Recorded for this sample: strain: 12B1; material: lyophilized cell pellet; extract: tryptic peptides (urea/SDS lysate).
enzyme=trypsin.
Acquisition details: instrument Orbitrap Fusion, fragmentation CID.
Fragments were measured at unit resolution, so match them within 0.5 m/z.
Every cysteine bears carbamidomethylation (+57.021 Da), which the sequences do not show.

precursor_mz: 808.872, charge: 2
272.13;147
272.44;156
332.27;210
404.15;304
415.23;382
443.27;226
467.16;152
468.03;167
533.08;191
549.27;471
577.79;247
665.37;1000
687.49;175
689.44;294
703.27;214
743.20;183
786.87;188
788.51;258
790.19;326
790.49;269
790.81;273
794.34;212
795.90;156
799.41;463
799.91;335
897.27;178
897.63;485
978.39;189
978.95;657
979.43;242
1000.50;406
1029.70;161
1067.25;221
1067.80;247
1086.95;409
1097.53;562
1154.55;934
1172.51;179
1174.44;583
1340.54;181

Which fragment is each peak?
1154.55	y11+
1097.53	y10+
549.27	y10++
799.41	p-H2O++
1000.50	y9+
689.44	y6+
788.51	y7+
577.79	y11++
443.27	y8-H2O++
332.27	y3+
1340.54	y13+
1172.51	b11+

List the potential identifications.
EFGEGPPDVEDIGQK (confidence 99%)

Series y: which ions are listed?
y3, y6, y7, y9, y10, y11 and y13.